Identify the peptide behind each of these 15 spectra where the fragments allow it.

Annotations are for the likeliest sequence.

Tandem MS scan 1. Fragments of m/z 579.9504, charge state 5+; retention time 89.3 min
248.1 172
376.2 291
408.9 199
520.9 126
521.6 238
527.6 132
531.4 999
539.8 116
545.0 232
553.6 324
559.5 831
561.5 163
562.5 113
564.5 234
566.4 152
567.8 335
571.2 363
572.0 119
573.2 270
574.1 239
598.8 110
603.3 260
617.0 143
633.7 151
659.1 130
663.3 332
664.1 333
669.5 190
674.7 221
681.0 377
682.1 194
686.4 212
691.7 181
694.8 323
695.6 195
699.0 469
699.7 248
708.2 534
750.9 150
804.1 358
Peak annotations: none made
Peptide candidates: no reliable match

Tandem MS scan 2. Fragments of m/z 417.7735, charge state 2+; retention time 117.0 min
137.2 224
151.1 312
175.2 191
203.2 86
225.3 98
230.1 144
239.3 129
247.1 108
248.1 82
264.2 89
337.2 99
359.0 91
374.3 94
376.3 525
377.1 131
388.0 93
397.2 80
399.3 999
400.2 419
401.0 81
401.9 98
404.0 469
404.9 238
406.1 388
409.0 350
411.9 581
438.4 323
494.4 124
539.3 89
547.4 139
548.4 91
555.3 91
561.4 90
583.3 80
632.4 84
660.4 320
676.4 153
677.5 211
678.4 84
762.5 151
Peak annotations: none made
Peptide candidates: not identified

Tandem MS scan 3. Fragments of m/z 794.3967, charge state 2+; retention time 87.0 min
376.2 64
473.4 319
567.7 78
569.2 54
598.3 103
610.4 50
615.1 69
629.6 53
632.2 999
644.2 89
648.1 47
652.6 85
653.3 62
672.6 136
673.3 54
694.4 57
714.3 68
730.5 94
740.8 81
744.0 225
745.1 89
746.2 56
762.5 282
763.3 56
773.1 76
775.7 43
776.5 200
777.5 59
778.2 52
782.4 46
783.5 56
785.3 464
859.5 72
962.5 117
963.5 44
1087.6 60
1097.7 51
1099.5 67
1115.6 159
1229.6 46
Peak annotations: none made
Peptide candidates: none found

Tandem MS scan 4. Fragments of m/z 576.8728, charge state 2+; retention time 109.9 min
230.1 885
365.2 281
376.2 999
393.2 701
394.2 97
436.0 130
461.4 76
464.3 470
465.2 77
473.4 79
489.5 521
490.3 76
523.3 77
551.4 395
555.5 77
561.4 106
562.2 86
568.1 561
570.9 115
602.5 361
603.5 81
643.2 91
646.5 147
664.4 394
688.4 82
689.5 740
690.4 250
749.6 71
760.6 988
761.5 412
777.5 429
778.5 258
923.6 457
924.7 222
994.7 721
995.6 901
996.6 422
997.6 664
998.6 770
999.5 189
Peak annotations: none made
Peptide candidates: unidentified

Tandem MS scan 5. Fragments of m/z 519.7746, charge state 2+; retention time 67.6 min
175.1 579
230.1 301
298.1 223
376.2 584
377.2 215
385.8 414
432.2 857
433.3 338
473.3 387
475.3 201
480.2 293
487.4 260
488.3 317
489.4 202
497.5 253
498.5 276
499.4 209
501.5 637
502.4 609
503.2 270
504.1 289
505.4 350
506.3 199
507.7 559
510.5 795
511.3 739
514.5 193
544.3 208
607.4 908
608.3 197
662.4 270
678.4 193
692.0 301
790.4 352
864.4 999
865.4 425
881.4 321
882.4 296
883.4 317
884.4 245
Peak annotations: none made
Peptide candidates: not identified

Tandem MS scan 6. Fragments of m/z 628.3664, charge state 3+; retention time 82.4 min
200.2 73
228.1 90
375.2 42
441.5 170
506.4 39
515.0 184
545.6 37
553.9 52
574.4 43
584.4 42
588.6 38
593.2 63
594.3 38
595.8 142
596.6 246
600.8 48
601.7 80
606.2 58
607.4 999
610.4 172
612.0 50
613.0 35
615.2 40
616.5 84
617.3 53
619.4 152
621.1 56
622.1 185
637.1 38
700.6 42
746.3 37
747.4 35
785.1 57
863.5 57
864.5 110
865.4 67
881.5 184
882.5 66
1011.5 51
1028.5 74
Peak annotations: none made
Peptide candidates: unidentified

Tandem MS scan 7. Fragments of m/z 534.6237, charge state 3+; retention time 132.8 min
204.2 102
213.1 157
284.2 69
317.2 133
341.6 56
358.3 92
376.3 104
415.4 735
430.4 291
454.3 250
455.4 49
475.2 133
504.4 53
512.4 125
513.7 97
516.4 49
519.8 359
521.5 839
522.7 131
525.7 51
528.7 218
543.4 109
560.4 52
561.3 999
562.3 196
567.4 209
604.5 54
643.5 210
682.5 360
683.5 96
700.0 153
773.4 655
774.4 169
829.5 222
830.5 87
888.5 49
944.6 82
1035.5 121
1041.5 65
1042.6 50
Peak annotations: none made
Peptide candidates: unassigned

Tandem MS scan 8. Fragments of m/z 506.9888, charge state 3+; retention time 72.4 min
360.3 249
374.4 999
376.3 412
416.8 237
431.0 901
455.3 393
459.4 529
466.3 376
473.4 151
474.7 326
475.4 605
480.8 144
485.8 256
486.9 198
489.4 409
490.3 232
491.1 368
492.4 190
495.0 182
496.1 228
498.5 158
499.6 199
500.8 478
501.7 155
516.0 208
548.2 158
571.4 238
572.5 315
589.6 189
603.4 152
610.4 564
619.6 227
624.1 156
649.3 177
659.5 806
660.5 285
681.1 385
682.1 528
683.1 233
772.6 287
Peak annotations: 374.4 b5²⁺ or a2; 376.3 y1; 431.0 b6²⁺; 455.3 y6²⁺; 459.4 b7²⁺; 473.4 b3; 489.4 y2; 516.0 b8²⁺; 572.5 b9²⁺; 610.4 b4; 659.5 y4; 660.5 y4 iso1; 772.6 y5
Peptide candidates:
1. (+229.16)-ATAHHLGLLK(+229.16): 0.95
Chemical formula: C64[13C]8H121N17[15N]2O16
Intensity explained: 47%
Cleavages seen: 7 of 9
Taxon: Homo sapiens

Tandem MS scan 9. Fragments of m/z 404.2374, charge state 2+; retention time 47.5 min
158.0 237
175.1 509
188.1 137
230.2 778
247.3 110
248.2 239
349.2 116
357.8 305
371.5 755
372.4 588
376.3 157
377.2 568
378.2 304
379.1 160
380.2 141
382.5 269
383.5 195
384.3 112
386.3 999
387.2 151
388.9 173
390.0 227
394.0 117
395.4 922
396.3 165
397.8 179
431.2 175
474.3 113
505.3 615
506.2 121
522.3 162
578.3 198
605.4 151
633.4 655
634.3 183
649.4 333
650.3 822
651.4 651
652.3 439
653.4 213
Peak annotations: none made
Peptide candidates: unassigned

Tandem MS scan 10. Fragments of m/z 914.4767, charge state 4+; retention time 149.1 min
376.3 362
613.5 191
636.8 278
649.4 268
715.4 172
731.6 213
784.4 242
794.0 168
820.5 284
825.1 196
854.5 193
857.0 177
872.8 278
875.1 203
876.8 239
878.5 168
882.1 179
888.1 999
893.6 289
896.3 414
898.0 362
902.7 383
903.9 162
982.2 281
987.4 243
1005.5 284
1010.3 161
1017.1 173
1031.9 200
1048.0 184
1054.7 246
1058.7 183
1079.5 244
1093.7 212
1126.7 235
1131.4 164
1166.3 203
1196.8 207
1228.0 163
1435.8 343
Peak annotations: none made
Peptide candidates: no peptide assigned

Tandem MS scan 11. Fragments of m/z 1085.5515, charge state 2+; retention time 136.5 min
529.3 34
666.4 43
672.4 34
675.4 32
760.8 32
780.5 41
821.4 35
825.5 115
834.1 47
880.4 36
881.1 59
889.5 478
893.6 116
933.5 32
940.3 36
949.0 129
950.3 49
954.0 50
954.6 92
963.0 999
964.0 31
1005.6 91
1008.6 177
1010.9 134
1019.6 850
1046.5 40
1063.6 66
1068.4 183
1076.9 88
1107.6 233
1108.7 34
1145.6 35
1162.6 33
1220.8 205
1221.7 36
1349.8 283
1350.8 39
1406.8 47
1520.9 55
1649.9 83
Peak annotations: none made
Peptide candidates: no reliable match

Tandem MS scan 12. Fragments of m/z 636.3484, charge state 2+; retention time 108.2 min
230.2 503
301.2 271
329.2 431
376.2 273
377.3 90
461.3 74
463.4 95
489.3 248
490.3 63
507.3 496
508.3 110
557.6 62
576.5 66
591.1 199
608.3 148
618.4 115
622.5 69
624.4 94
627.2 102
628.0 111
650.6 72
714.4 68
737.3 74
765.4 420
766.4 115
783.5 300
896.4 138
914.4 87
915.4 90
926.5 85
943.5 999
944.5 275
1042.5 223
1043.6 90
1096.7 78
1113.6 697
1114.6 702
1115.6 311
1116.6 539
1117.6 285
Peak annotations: none made
Peptide candidates: no peptide assigned

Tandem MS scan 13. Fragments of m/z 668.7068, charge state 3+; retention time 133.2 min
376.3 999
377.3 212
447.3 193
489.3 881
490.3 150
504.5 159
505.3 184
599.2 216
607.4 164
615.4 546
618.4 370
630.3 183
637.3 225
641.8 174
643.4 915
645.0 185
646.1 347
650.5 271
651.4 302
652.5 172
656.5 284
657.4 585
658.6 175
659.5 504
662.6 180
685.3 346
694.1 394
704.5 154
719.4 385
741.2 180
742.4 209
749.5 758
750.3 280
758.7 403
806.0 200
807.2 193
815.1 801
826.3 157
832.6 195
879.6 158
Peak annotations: 376.3 y1; 377.3 y1 iso1; 489.3 y2; 490.3 y2 iso1; 504.5 b8-H2O²⁺; 618.4 y3; 643.4 b10²⁺; 694.1 b11²⁺; 719.4 y4; 749.5 b12-H2O²⁺; 758.7 b12²⁺; 806.0 b13-H2O²⁺; 815.1 b13²⁺
Peptide candidates:
1. (+229.16)-VEPSDNGPLFTELK(+229.16): 0.90
Chemical formula: C85[13C]8H148N18[15N]2O28
Intensity explained: 50%
Cleavages seen: 4 of 13
Taxon: Homo sapiens

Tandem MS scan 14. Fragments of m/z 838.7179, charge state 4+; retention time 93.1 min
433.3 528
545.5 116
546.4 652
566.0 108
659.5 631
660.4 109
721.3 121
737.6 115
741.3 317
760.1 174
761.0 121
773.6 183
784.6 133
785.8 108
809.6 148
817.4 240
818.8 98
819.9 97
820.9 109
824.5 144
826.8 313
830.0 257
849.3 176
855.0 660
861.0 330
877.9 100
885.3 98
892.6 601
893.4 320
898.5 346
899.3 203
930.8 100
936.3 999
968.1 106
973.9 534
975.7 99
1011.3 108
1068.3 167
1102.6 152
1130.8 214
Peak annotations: 433.3 y2; 546.4 y3; 566.0 y8²⁺; 659.5 y4; 660.4 y4 iso1; 784.6 b10²⁺; 861.0 b20³⁺; 936.3 b22³⁺; 973.9 b23³⁺; 975.7 b14²⁺; 1011.3 b15²⁺; 1068.3 b16²⁺; 1102.6 b17-H2O²⁺; 1130.8 y8
Peptide candidates:
1. (+229.16)-K(+229.16)PVGEVHSQFSTGHANSPC(+57.02)TIIIGK(+229.16): 0.95
Chemical formula: C140[13C]12H246N37[15N]3O42S
Intensity explained: 47%
Cleavages seen: 9 of 24
Taxon: Homo sapiens

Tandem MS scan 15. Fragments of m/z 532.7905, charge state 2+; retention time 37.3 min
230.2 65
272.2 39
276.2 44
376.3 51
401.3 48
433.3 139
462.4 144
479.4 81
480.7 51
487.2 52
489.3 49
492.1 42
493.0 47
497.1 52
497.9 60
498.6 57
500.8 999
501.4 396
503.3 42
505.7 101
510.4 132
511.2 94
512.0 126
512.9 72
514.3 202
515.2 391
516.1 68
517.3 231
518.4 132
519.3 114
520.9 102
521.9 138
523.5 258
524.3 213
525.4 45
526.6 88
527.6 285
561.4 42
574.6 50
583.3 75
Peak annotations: none made
Peptide candidates: no reliable match

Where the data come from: Sample organism: Homo sapiens. The study used BioID2 proximity labeling in intact cells to find proteins that selectively interact with the GTP-bound (active) form of Gαi1. Biotinylated proteins from cells expressing BioID2-tagged Gαi1 constructs, including a constitutively active mutant, were compared by TMT 10-plex quantitative proteomics. All conditions are multiplexed in one pooled, fractionated sample. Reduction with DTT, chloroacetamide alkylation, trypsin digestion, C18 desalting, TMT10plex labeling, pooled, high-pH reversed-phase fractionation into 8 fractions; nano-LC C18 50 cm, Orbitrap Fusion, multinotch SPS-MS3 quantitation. The digestion used trypsin. Fragmentation was carried out by CID, with Orbitrap Fusion as the instrument. MS2 resolution: low (0.5 m/z tolerance).